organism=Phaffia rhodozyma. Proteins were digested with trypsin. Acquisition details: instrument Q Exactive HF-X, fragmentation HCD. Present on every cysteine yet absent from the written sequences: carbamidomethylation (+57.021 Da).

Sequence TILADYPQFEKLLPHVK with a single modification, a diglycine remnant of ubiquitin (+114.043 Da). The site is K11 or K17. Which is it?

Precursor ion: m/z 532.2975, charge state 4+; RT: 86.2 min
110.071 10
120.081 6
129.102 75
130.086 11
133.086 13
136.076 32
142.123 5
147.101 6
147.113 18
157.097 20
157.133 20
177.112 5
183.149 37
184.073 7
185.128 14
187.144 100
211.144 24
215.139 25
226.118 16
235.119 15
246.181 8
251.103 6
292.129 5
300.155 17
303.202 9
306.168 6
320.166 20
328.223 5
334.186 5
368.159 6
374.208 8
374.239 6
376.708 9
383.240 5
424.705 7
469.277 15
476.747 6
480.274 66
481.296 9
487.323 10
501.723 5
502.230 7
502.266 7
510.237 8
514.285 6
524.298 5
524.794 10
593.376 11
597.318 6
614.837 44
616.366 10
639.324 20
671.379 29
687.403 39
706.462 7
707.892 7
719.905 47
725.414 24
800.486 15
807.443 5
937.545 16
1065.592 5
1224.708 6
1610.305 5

The modification is assigned to K11: TILADYPQFEK[+114.0429]LLPHVK. The ions y1 at 147.113, y2 at 246.181 and y5 at 593.376 fit K11 and not K17.

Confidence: 0.99
Peak annotations: Imm-H (110.071), Imm-F (120.081), y1-H2O (129.102), y1-NH3 (130.086), Imm-Y (136.076), y1 (147.113), a2 (187.144), b2 (215.139), y2 (246.181), internal-LAD (300.155), b3 (328.223), internal-PHV (334.186), y3 (383.240), internal-PQFE (502.230), b5 (514.285), y5 (593.376), y6 (706.462), y11++ (725.414), y9 (1224.708)